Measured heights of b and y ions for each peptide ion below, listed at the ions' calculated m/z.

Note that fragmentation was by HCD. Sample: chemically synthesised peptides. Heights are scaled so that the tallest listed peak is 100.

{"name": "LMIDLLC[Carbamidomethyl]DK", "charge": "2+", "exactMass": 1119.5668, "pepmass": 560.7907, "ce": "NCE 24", "moz": [147.113, 245.132, 358.216, 422.170, 438.728, 473.243, 504.249, 535.254, 648.339, 763.365, 876.450, 1007.490], "height": [3, 51, 5, 10, 9, 3, 4, 10, 14, 41, 100, 16], "assignment": ["y(1)", "b(2)", "b(3)", "y(3)", "y(7)²⁺", "b(4)", "y(8)²⁺", "y(4)", "y(5)", "y(6)", "y(7)", "y(8)"]}

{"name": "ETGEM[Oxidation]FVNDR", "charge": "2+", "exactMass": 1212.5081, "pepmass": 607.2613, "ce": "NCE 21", "moz": [175.119, 231.098, 288.119, 290.146, 399.184, 404.189, 417.162, 463.705, 492.216, 503.257, 542.740, 564.197, 650.326, 711.265, 797.361, 810.334, 926.404, 983.425], "height": [8, 13, 2, 17, 9, 100, 6, 6, 34, 48, 16, 5, 66, 2, 35, 4, 3, 23], "assignment": ["y(1)", "b(2)", "b(3)", "y(2)", "y(6)²⁺", "y(3)", "b(4)", "y(7)²⁺", "y(8)²⁺", "y(4)", "y(9)²⁺", "b(5)", "y(5)", "b(6)", "y(6)", "b(7)", "y(7)", "y(8)"]}

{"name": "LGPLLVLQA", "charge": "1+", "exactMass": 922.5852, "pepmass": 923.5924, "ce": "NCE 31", "moz": [218.114, 268.166, 331.198, 381.250, 494.334, 593.402, 706.486, 753.487, 834.545], "height": [11, 42, 10, 54, 75, 100, 25, 8, 9], "assignment": ["y(2)", "b(3)", "y(3)", "b(4)", "b(5)", "b(6)", "b(7)", "y(7)", "b(8)"]}

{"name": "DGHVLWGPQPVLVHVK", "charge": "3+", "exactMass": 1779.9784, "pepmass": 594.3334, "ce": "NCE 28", "moz": [147.113, 246.181, 310.115, 383.188, 383.240, 396.261, 409.183, 431.714, 482.309, 495.743, 508.816, 522.267, 537.327, 544.270, 595.393, 630.367, 650.346, 686.909, 694.461, 708.346, 765.368, 768.410, 791.514, 862.421, 919.572, 990.479], "height": [5, 2, 6, 4, 9, 39, 11, 14, 7, 9, 6, 21, 5, 3, 15, 2, 1, 1, 7, 24, 59, 2, 100, 3, 2, 10], "assignment": ["y(1)", "y(2)", "b(3)", "b(7)²⁺", "y(3)", "y(7)²⁺", "b(4)", "b(8)²⁺", "y(4)", "b(9)²⁺", "y(9)²⁺", "b(5)", "y(10)²⁺", "b(10)²⁺", "y(5)", "y(11)²⁺", "b(12)²⁺", "y(12)²⁺", "y(6)", "b(6)", "b(7)", "b(14)²⁺", "y(7)", "b(8)", "y(8)", "b(9)"]}

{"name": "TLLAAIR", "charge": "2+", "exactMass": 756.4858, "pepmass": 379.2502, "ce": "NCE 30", "moz": [175.119, 215.139, 288.203, 328.223, 359.240, 430.277, 543.361, 656.445], "height": [13, 24, 2, 2, 11, 42, 100, 4], "assignment": ["y(1)", "b(2)", "y(2)", "b(3)", "y(3)", "y(4)", "y(5)", "y(6)"]}

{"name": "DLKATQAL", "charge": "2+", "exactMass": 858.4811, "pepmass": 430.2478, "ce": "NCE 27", "moz": [132.102, 203.139, 229.118, 329.182, 357.213, 364.701, 428.250, 529.298, 631.377, 657.357, 728.394], "height": [100, 50, 20, 24, 4, 8, 17, 15, 38, 61, 52], "assignment": ["y(1)", "y(2)", "b(2)", "b(6)²⁺", "b(3)", "b(7)²⁺", "b(4)", "b(5)", "y(6)", "b(6)", "b(7)"]}

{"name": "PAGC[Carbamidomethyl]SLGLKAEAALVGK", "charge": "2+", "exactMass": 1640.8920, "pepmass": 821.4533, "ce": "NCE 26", "moz": [147.113, 169.097, 204.134, 226.119, 303.203, 386.149, 416.287, 473.181, 487.324, 558.361, 578.295, 586.265, 613.814, 643.287, 670.356, 687.404, 708.898, 719.890, 737.408, 748.401, 756.371, 758.441, 772.927, 884.466, 886.536, 955.503, 999.620, 1056.641, 1084.546, 1155.583, 1169.725, 1226.620, 1256.757, 1339.704, 1438.772, 1473.809, 1495.794], "height": [30, 14, 97, 12, 76, 36, 30, 15, 15, 18, 9, 28, 33, 9, 87, 10, 20, 50, 100, 7, 51, 29, 46, 22, 43, 12, 8, 67, 24, 16, 14, 34, 27, 65, 49, 9, 12], "assignment": ["y(1)", "b(2)", "y(2)", "b(3)", "y(3)", "b(4)", "y(4)", "b(5)", "y(5)", "y(6)", "b(12)²⁺", "b(6)", "b(13)²⁺", "b(7)", "b(14)²⁺", "y(7)", "y(14)²⁺", "b(15)²⁺", "y(15)²⁺", "b(16)²⁺", "b(8)", "y(8)", "y(16)²⁺", "b(9)", "y(9)", "b(10)", "y(10)", "y(11)", "b(11)", "b(12)", "y(12)", "b(13)", "y(13)", "b(14)", "b(15)", "y(15)", "b(16)"]}

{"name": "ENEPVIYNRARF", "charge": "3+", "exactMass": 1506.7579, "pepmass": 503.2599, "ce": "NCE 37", "moz": [166.086, 244.093, 322.187, 332.188, 373.135, 393.224, 413.720, 470.262, 519.796, 568.322, 632.844, 689.865, 826.432, 939.516], "height": [6, 11, 1, 3, 1, 4, 24, 52, 55, 100, 15, 5, 2, 2], "assignment": ["y(1)", "b(2)", "y(2)", "y(5)²⁺", "b(3)", "y(3)", "y(6)²⁺", "y(7)²⁺", "y(8)²⁺", "y(9)²⁺", "y(10)²⁺", "y(11)²⁺", "y(6)", "y(7)"]}

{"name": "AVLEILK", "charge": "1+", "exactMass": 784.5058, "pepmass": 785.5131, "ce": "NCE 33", "moz": [147.113, 171.113, 260.197, 284.197, 373.281, 413.239, 502.324, 526.324, 615.408, 639.408], "height": [9, 15, 20, 33, 19, 100, 13, 31, 15, 5], "assignment": ["y(1)", "b(2)", "y(2)", "b(3)", "y(3)", "b(4)", "y(4)", "b(5)", "y(5)", "b(6)"]}